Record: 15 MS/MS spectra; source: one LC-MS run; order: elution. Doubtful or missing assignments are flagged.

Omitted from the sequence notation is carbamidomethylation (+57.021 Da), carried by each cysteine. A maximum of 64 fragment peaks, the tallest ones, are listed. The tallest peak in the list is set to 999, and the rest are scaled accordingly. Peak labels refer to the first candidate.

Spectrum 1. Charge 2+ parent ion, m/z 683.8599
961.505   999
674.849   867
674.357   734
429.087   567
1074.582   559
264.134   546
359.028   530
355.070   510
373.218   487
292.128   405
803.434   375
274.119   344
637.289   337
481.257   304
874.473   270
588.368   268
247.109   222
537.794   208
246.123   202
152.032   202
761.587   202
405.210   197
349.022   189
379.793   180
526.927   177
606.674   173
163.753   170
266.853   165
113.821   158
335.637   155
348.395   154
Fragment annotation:
m/z 264.134: a_2
m/z 274.119: b_2-18
m/z 292.128: b_2
m/z 373.218: y_3
m/z 405.210: b_3
m/z 481.257: y_9(2+)
m/z 537.794: y_10(2+)
m/z 674.357: prec-18(2+)
m/z 674.849: prec-17(2+)
m/z 803.434: y_7
m/z 874.473: y_8
m/z 961.505: y_9
m/z 1074.582: y_10
Best match: QYISASSQKPTR as its M+1 isotope, 85%
Modifications: none; Chemical formula: C58H96N18O20

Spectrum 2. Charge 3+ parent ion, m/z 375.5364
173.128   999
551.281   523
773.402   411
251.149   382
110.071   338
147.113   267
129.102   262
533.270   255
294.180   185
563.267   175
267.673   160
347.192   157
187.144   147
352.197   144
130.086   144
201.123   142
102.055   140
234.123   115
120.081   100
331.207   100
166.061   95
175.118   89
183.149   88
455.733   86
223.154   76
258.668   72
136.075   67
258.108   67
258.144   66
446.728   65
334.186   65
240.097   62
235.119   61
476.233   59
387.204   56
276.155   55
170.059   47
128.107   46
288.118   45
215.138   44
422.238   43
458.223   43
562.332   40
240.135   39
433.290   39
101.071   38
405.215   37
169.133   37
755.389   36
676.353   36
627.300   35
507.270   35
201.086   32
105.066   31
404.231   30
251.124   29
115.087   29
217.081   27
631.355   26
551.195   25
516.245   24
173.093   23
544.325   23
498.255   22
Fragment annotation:
m/z 102.055: imm E
m/z 110.071: imm H
m/z 129.102: y_1-18
m/z 130.086: y_1-17
m/z 147.113: y_1
m/z 187.144: a_2
m/z 215.138: b_2
m/z 258.144: y_2-18
m/z 276.155: y_2
m/z 288.118: int(SEA)
m/z 334.186: b_3-18
m/z 347.192: y_3
m/z 352.197: b_3
m/z 387.204: y_7(2+)
m/z 446.728: y_8-18(2+)
m/z 455.733: y_8(2+)
m/z 458.223: y_4-18
m/z 476.233: y_4
m/z 498.255: int(PLSEA)
m/z 544.325: b_5-18
m/z 562.332: b_5
m/z 563.267: y_5
m/z 627.300: int(PLSEAE)
m/z 631.355: b_6-18
m/z 676.353: y_6
m/z 755.389: y_7-18
m/z 773.402: y_7
Best match: TLHPLSEAEK, 99%
Modifications: none; Chemical formula: C49H81N13O17; Error: +0.0 ppm; Source protein: Dolichyl-diphosphooligosaccharide--protein glycosyltransferase subunit 2 (AXG93_3105s1190, A0A176WLM7); Protein positions: 26-35; Taxon: Marchantia polymorpha

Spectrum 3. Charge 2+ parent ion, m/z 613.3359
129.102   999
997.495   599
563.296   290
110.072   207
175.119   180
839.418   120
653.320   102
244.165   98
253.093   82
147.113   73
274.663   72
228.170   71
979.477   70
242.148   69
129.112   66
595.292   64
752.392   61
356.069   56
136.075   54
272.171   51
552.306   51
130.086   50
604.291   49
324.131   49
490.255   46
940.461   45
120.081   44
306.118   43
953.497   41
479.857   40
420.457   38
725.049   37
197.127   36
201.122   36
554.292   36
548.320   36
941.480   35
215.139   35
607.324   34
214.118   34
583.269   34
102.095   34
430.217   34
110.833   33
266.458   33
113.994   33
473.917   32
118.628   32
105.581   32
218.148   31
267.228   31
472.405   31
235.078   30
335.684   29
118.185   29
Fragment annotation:
m/z 129.112: imm R
m/z 136.075: imm Y
m/z 175.119: y_1
m/z 228.170: b_2
m/z 490.255: y_4
m/z 554.292: y_10-18(2+)
m/z 563.296: y_10(2+)
m/z 653.320: y_5
m/z 752.392: y_6
m/z 839.418: y_7
m/z 940.461: y_8
m/z 979.477: y_9-18
m/z 997.495: y_9
Best match: VKGTSVYSLDR as its M+1 isotope, 99%
Modifications: none; Chemical formula: C53H89N15O18

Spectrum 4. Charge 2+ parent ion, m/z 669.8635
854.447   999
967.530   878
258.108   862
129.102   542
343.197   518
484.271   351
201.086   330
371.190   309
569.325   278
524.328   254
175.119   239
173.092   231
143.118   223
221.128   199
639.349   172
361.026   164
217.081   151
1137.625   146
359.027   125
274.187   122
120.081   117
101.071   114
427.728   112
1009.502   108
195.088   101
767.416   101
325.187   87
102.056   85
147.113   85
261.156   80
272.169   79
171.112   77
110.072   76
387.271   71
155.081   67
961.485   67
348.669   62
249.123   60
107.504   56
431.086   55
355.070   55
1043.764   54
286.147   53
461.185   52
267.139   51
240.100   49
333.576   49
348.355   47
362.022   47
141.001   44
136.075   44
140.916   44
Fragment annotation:
m/z 101.071: imm Q
m/z 102.056: imm E
m/z 110.072: imm H
m/z 143.118: int(GI-28)
m/z 171.112: int(GI)
m/z 173.092: a_2
m/z 175.119: y_1
m/z 201.086: b_2
m/z 240.100: b_3-18
m/z 258.108: b_3
m/z 274.187: y_2
m/z 343.197: a_4
m/z 371.190: b_4
m/z 387.271: y_3
m/z 427.728: y_7(2+)
m/z 484.271: b_5
m/z 524.328: y_4
m/z 569.325: y_10(2+)
m/z 639.349: y_5
m/z 767.416: y_6
m/z 854.447: y_7
m/z 967.530: y_8
m/z 1137.625: y_10
Best match: AEGIISQDHLVR as its M+1 isotope, 99%
Modifications: none; Chemical formula: C57H96N18O19; Source protein: Uncharacterized protein (AXG93_537s1040, A0A176WE81); Protein positions: 444-455; Taxon: Marchantia polymorpha

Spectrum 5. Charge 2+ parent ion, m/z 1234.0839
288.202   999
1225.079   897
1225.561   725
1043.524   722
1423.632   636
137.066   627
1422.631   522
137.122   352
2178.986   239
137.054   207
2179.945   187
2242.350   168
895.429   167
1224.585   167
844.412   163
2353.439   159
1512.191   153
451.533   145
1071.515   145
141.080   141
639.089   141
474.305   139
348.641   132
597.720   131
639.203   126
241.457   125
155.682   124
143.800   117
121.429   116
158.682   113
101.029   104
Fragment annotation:
m/z 288.202: y_2
m/z 895.429: b_8
m/z 1043.524: y_9
m/z 1224.585: prec-17(2+)
m/z 1225.079: prec-17(2+) iso1
m/z 1422.631: b_13
m/z 1423.632: b_13 iso1
Best match: RGPAQQQEPSNNDGPLMNQDIR as its M+2 isotope, 60%

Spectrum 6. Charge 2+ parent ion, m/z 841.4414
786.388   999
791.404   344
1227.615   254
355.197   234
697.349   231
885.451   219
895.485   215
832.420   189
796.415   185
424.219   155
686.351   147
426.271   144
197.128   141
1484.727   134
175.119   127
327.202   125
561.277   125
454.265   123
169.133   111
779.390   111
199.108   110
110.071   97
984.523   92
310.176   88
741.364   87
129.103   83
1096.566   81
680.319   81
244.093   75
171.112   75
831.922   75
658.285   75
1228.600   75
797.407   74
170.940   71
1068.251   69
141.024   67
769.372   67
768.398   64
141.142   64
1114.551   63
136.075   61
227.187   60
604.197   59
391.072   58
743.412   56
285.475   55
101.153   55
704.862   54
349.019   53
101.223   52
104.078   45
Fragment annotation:
m/z 110.071: imm H
m/z 129.103: y_1-18
m/z 136.075: imm Y
m/z 169.133: a_2
m/z 171.112: int(PT-28)
m/z 197.128: b_2
m/z 199.108: int(PT)
m/z 244.093: int(NE)
m/z 310.176: y_2
m/z 327.202: a_4
m/z 355.197: b_4
m/z 424.219: y_3
m/z 426.271: a_5
m/z 454.265: b_5
m/z 561.277: y_4
m/z 680.319: b_7-17
m/z 686.351: b_13(2+)
m/z 697.349: b_7
m/z 779.390: b_8-17
m/z 786.388: y_6
m/z 791.404: y_14(2+)
m/z 796.415: b_8
m/z 832.420: prec-17(2+)
m/z 885.451: y_7
m/z 895.485: b_9
m/z 984.523: y_8
m/z 1227.615: y_10
Best match: VPTGVNEVVPQHNYK as its M+1 isotope, 99%
Modifications: none; Chemical formula: C75H117N21O23; Source protein: FG-GAP repeat-containing protein (AXG93_3786s1190, A0A176VZM5); Protein positions: 267-281; Taxon: Marchantia polymorpha

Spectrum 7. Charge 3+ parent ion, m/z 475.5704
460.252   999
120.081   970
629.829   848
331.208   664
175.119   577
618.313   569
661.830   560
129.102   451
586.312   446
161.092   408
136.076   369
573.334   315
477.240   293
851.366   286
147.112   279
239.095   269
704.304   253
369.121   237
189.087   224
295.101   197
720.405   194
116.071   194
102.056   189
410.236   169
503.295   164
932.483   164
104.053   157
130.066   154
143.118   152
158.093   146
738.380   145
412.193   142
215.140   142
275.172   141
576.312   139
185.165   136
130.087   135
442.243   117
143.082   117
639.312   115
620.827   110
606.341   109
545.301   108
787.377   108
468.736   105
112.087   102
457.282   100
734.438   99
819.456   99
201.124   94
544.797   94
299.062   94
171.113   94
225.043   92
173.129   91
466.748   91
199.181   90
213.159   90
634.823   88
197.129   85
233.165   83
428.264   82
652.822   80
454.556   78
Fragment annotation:
m/z 102.056: imm E
m/z 104.053: imm M
m/z 112.087: imm R-17
m/z 120.081: imm F
m/z 158.093: y_1-17
m/z 161.092: a_2
m/z 175.119: y_1
m/z 189.087: b_2
m/z 331.208: y_3
m/z 442.243: y_4-18
m/z 460.252: y_4
m/z 466.748: y_8(2+)
m/z 544.797: y_9(2+)
m/z 545.301: y_9(2+) iso1
m/z 573.334: y_5
m/z 586.312: y_10-64(2+)
m/z 618.313: y_10(2+)
m/z 629.829: y_11-64(2+)
m/z 652.822: y_11-18(2+)
m/z 661.830: y_11(2+)
m/z 704.304: b_6
m/z 720.405: y_6
m/z 787.377: b_7-64
m/z 851.366: b_7
m/z 932.483: y_8
Best match: TSM(ox)RPDFLEGVR as its M+1 isotope, 99%
Modifications: oxidation on M3; Chemical formula: C60H98N18O20S

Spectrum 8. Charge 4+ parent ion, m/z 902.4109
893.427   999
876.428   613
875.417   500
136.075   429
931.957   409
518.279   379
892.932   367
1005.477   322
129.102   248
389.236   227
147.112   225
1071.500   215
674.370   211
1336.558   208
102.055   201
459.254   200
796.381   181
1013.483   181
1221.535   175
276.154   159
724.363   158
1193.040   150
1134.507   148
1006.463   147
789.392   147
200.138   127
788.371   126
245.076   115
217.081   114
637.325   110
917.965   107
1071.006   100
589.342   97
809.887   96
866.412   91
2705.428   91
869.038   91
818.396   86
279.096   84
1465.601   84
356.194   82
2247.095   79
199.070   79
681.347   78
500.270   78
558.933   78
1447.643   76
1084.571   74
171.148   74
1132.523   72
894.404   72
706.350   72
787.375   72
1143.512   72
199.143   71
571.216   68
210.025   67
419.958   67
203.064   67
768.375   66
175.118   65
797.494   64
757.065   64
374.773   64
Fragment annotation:
m/z 102.055: imm E
m/z 129.102: y_1-18
m/z 136.075: imm Y
m/z 147.112: y_1
m/z 199.070: int(SE-18)
m/z 200.138: b_2
m/z 203.064: int(DS)
m/z 217.081: int(SE)
m/z 245.076: int(DE)
m/z 276.154: y_2
m/z 279.096: int(YD)
m/z 389.236: y_3
m/z 500.270: y_4-18
m/z 518.279: y_4
m/z 589.342: b_5
m/z 637.325: b_12(2+)
m/z 674.370: y_6
m/z 724.363: b_14(2+)
m/z 789.392: y_7
m/z 809.887: b_16-17(2+)
m/z 818.396: b_16(2+)
m/z 866.412: b_18-18(2+)
m/z 875.417: b_18(2+)
m/z 876.428: y_8
m/z 931.957: b_19(2+)
m/z 1005.477: y_9
m/z 1013.483: b_20(2+)
m/z 1071.006: b_21(2+)
m/z 1071.500: b_21(2+) iso1
m/z 1134.507: y_10
m/z 1193.040: b_23(2+)
m/z 1221.535: y_11
m/z 1336.558: y_12
m/z 1465.601: y_13
Best match: KANFKPSNSEGLSSSTGGLYDEDSEESDGVELEK as its M+1 isotope, 99%
Modifications: none; Chemical formula: C150H233N39O64

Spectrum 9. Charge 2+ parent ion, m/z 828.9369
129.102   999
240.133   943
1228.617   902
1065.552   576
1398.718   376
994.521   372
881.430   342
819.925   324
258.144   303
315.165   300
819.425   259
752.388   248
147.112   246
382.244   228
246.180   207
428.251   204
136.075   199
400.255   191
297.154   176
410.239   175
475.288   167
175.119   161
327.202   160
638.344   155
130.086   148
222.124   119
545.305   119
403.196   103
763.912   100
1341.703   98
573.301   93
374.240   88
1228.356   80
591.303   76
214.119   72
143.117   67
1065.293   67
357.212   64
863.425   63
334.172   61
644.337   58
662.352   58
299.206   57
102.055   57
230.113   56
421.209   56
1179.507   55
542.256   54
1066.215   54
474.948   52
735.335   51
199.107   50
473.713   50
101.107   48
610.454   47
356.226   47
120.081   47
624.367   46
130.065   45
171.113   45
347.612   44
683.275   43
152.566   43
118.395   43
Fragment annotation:
m/z 101.107: imm K
m/z 102.055: a_1
m/z 129.102: y_1-18
m/z 130.086: y_1-17
m/z 136.075: imm Y
m/z 143.117: int(GI-28)
m/z 147.112: y_1
m/z 171.113: int(GI)
m/z 230.113: int(TQ)
m/z 240.133: b_2-18
m/z 246.180: y_2
m/z 258.144: b_2
m/z 297.154: b_3-18
m/z 299.206: int(KGI)
m/z 315.165: b_3
m/z 334.172: int(GIY)
m/z 356.226: y_3-18
m/z 357.212: y_3-17
m/z 374.240: y_3
m/z 400.255: a_4
m/z 410.239: b_4-18
m/z 428.251: b_4
m/z 475.288: y_4
m/z 573.301: b_5-18
m/z 591.303: b_5
m/z 638.344: y_5
m/z 644.337: b_6-18
m/z 662.352: b_6
m/z 752.388: y_6
m/z 763.912: y_13(2+)
m/z 819.425: prec-18(2+)
m/z 819.925: prec-17(2+)
m/z 863.425: y_7-18
m/z 881.430: y_7
m/z 994.521: y_8
m/z 1065.552: y_9
m/z 1228.617: y_10
m/z 1341.703: y_11
m/z 1398.718: y_12
Best match: EKGIYALENYTQVK as its M+1 isotope, 99%
Modifications: none; Chemical formula: C75H118N18O24; Source protein: Aldehyde dehydrogenase domain-containing protein (AXG93_3825s1230, A0A176W9A7); Protein positions: 529-542; Taxon: Marchantia polymorpha

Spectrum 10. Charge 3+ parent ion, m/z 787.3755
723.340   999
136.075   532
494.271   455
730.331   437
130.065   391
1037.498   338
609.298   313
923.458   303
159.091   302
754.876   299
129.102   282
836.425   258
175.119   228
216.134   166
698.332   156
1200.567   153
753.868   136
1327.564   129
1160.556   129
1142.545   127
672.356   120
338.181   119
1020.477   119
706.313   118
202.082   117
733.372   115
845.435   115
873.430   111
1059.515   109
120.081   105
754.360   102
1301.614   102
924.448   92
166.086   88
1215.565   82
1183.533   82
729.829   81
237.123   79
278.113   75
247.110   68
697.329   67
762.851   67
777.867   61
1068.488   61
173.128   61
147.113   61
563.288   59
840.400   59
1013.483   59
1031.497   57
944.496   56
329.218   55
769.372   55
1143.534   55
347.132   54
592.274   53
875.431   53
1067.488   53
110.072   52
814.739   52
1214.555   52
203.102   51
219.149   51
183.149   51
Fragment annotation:
m/z 136.075: imm Y
m/z 159.091: imm W
m/z 175.119: y_1
m/z 202.082: int(NS)
m/z 216.134: b_2
m/z 278.113: int(YN)
m/z 329.218: b_3
m/z 338.181: y_2
m/z 494.271: y_4
m/z 592.274: y_5-17
m/z 609.298: y_5
m/z 672.356: b_6
m/z 706.313: y_6-17
m/z 723.340: y_6
m/z 762.851: b_13(2+)
m/z 769.372: b_7-17
m/z 836.425: y_7
m/z 845.435: a_8
m/z 873.430: b_8
m/z 923.458: y_8
m/z 1020.477: y_9-17
m/z 1037.498: y_9
m/z 1059.515: b_9
m/z 1142.545: b_10-18
m/z 1143.534: b_10-17
m/z 1160.556: b_10
m/z 1183.533: y_10-17
m/z 1200.567: y_10
m/z 1301.614: y_11
Best match: SKIDEVNSWTYNSINN(deam)GVYR, 99%
Modifications: deamidation on N16; Chemical formula: C103H154N28O36; Error: -1.4 ppm; Source protein: GST C-terminal domain-containing protein (AXG93_369s1470, A0A176VTV8); Protein positions: 227-246; Taxon: Marchantia polymorpha

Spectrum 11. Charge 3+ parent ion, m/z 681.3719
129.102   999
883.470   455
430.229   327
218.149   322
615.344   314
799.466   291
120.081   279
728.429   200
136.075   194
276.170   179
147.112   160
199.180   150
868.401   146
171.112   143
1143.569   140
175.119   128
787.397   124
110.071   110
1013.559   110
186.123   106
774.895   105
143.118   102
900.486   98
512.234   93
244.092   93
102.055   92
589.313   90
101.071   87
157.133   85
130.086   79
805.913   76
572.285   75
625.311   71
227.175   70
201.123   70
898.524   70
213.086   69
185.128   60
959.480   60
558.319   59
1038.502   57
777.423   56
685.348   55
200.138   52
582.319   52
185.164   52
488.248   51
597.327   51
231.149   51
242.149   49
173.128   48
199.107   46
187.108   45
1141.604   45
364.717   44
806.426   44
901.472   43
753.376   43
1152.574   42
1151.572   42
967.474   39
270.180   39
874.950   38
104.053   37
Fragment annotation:
m/z 101.071: imm Q
m/z 102.055: imm E
m/z 120.081: imm F
m/z 129.102: y_1-18
m/z 130.086: y_1-17
m/z 143.118: int(GL-28)
m/z 147.112: y_1
m/z 157.133: int(AI-28)
m/z 171.112: int(GL)
m/z 185.128: int(AI)
m/z 186.123: int(GK)
m/z 200.138: y_2-18
m/z 201.123: y_2-17
m/z 213.086: int(PN(deam))
m/z 218.149: y_2
m/z 242.149: int(IQ)
m/z 244.092: int(QD)
m/z 276.170: b_2
m/z 364.717: y_7(2+)
m/z 430.229: y_4
m/z 488.248: b_4
m/z 512.234: int(PN(deam)GLE)
m/z 558.319: y_5
m/z 572.285: b_10(2+)
m/z 589.313: y_17(3+)
m/z 597.327: y_6-18
m/z 615.344: y_6
m/z 728.429: y_7
m/z 777.423: y_15(2+)
m/z 787.397: b_7
m/z 799.466: y_8
m/z 806.426: b_15(2+)
m/z 874.950: y_17-17(2+)
m/z 883.470: y_17(2+)
m/z 898.524: y_9
m/z 900.486: b_8
m/z 1013.559: y_10
m/z 1141.604: y_11
m/z 1143.569: b_10
Best match: KFPN(deam)GLEIQDVAIGKPDAK as its M+1 isotope, 90%
Modifications: deamidation on N4; Chemical formula: C92H149N23O29

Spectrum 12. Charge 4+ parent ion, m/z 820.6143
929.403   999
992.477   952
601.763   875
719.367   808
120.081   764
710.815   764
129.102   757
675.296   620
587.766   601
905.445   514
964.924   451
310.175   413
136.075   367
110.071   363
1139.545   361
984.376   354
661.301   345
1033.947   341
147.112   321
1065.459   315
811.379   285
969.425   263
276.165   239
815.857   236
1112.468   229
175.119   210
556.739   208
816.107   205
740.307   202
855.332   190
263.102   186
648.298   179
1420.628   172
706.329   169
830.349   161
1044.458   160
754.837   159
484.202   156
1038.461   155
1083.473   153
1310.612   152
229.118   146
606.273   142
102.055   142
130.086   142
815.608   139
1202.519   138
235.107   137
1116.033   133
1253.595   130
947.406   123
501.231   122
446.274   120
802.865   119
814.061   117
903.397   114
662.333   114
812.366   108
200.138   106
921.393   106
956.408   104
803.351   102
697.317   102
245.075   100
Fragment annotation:
m/z 102.055: imm E
m/z 110.071: imm H
m/z 120.081: imm F
m/z 129.102: y_1-18
m/z 130.086: y_1-17
m/z 136.075: imm Y
m/z 147.112: y_1
m/z 229.118: int(EV)
m/z 235.107: a_2
m/z 245.075: int(DE)
m/z 263.102: b_2
m/z 310.175: y_2
m/z 556.739: y_9(2+)
m/z 601.763: b_10(2+)
m/z 606.273: y_10(2+)
m/z 675.296: b_11(2+)
m/z 710.815: b_12(2+)
m/z 740.307: y_6
m/z 815.608: prec-18(4+)
m/z 815.857: prec-17(4+)
m/z 816.107: prec-17(4+) iso1
m/z 830.349: y_14(2+)
m/z 855.332: y_7
m/z 903.397: b_16-17(2+)
m/z 929.403: y_16(2+)
m/z 956.408: y_17-17(2+)
m/z 964.924: y_17(2+)
m/z 969.425: b_17(2+)
m/z 984.376: y_8
m/z 1033.947: b_18(2+)
m/z 1038.461: y_18(2+)
m/z 1065.459: b_9
m/z 1083.473: b_19(2+)
m/z 1112.468: y_9
m/z 1202.519: b_10
m/z 1420.628: b_12
Best match: FDESFRAPDHFAPTFGDEVKEDGEDEYK as its M+2 isotope, 99%
Modifications: none; Chemical formula: C146H201N35O52; Source protein: Clathrin light chain (AXG93_3661s1410, A0A176VMV7); Protein positions: 41-68; Taxon: Marchantia polymorpha

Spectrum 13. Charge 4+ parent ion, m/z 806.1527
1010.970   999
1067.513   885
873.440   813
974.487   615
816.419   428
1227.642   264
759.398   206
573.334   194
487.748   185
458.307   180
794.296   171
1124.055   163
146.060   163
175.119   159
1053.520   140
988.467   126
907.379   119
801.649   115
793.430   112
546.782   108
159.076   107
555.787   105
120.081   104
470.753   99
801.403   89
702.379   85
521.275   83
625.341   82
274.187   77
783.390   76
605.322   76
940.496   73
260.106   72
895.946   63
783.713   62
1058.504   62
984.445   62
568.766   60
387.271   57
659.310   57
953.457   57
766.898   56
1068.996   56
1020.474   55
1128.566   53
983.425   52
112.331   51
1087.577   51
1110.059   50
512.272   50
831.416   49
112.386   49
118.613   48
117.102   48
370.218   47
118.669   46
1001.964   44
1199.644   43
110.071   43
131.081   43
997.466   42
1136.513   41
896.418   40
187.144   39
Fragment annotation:
m/z 110.071: imm H
m/z 120.081: imm F
m/z 131.081: int(SA-28)
m/z 159.076: int(SA)
m/z 175.119: y_1
m/z 274.187: y_2
m/z 370.218: b_3
m/z 387.271: y_3
m/z 458.307: y_4
m/z 470.753: b_9(2+)
m/z 487.748: y_10(2+)
m/z 512.272: b_10-18(2+)
m/z 521.275: b_10(2+)
m/z 555.787: b_11-18(2+)
m/z 573.334: y_5
m/z 605.322: b_12-18(2+)
m/z 625.341: b_6
m/z 702.379: y_6
m/z 759.398: y_7
m/z 766.898: b_15(2+)
m/z 783.390: b_22(3+)
m/z 793.430: b_8
m/z 801.403: prec-18(4+)
m/z 801.649: prec-17(4+)
m/z 816.419: y_8
m/z 831.416: b_16(2+)
m/z 873.440: y_9
m/z 895.946: b_17(2+)
m/z 940.496: b_9
m/z 953.457: b_18(2+)
m/z 974.487: y_10
m/z 988.467: y_19-18(2+)
m/z 997.466: y_19(2+)
m/z 1001.964: b_19-18(2+)
m/z 1010.970: b_19(2+)
m/z 1058.504: b_20-18(2+)
m/z 1067.513: b_20(2+)
m/z 1087.577: y_11
m/z 1124.055: b_21(2+)
m/z 1199.644: a_12
m/z 1227.642: b_12
Best match: VNRPSAPAFTSVPAHEEDDLLTGGGEDALVR as its M+1 isotope, 99%
Modifications: none; Chemical formula: C138H218N40O49

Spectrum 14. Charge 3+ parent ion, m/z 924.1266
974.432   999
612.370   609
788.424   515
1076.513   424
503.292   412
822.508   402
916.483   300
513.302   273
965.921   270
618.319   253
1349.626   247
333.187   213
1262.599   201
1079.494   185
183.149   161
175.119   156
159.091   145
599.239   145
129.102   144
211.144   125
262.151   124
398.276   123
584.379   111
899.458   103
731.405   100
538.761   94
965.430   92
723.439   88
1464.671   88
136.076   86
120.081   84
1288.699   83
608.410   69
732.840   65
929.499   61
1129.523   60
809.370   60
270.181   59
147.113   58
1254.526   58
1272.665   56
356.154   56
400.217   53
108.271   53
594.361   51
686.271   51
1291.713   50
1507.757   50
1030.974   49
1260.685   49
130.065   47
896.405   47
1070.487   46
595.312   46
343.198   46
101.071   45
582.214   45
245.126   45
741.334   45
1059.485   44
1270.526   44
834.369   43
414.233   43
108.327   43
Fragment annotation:
m/z 101.071: imm Q
m/z 159.091: imm W
m/z 175.119: y_1
m/z 183.149: int(PL-28)
m/z 211.144: int(PL)
m/z 245.126: y_2-17
m/z 262.151: y_2
m/z 270.181: int(GLV)
m/z 333.187: y_3
m/z 343.198: b_3
m/z 356.154: int(PGSN)
m/z 398.276: int(KGLV)
m/z 400.217: b_4
m/z 414.233: int(DKGL)
m/z 503.292: y_5
m/z 513.302: b_5
m/z 538.761: y_10(2+)
m/z 584.379: a_6
m/z 594.361: b_6-18
m/z 599.239: int(PGSNNE)
m/z 612.370: b_6
m/z 618.319: y_6
m/z 731.405: y_7
m/z 788.424: y_8
m/z 822.508: b_8
m/z 899.458: y_9-17
m/z 916.483: y_9
m/z 965.430: y_18-18(2+)
m/z 965.921: y_18-17(2+)
m/z 974.432: y_18(2+)
m/z 1030.974: y_19(2+)
m/z 1059.485: y_10-17
m/z 1070.487: y_20-18(2+)
m/z 1076.513: y_10
m/z 1079.494: y_20(2+)
m/z 1262.599: y_11
m/z 1349.626: y_12
Best match: VDKGLVPLPGSNNESWCQGLDGLASR as its M+1 isotope, 99%
Modifications: only the fixed ones; Chemical formula: C118H189N35O40S

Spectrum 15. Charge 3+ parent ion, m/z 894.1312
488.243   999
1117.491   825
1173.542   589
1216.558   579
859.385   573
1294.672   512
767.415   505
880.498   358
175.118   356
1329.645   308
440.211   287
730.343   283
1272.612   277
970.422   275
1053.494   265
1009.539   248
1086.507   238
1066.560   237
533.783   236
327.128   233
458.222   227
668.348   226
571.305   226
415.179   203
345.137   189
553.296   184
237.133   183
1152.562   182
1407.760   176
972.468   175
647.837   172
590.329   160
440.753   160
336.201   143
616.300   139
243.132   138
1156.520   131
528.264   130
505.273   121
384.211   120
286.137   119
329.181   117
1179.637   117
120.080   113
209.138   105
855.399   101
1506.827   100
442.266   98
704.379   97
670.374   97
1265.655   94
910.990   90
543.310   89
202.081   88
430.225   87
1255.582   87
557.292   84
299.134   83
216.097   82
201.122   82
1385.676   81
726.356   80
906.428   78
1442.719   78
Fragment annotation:
m/z 120.080: imm F
m/z 175.118: y_1
m/z 202.081: int(SN)
m/z 209.138: a_2
m/z 237.133: b_2
m/z 243.132: int(IE)
m/z 286.137: int(GLD)
m/z 336.201: b_3
m/z 384.211: b_7(2+)
m/z 415.179: int(EGLD)
m/z 440.753: b_8(2+)
m/z 488.243: y_4
m/z 505.273: b_9(2+)
m/z 533.783: b_10(2+)
m/z 590.329: b_11(2+)
m/z 616.300: y_5
m/z 647.837: b_12(2+)
m/z 668.348: b_6
m/z 704.379: b_13(2+)
m/z 730.343: y_6
m/z 767.415: b_7
m/z 859.385: y_7
m/z 880.498: b_8
m/z 910.990: b_17(2+)
m/z 972.468: y_8
m/z 1009.539: b_9
m/z 1066.560: b_10
m/z 1086.507: y_9
m/z 1156.520: y_10-17
m/z 1173.542: y_10
m/z 1179.637: b_11
m/z 1255.582: y_11-17
m/z 1272.612: y_11
m/z 1294.672: b_12
m/z 1407.760: b_13
m/z 1506.827: b_14
Best match: HVVFGQVIEGLDIVSNIENQPTDR as its M+1 isotope, 99%
Modifications: none; Chemical formula: C117H187N33O39

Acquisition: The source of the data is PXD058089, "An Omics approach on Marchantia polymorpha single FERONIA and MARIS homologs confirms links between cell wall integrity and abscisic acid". The sample was obtained from Marchantia polymorpha. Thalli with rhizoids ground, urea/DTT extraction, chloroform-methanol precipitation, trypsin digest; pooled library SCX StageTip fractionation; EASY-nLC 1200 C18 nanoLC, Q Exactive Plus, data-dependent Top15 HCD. The protein sample was treated with trypsin for digestion. How were the spectra acquired? On Q Exactive Plus, using HCD.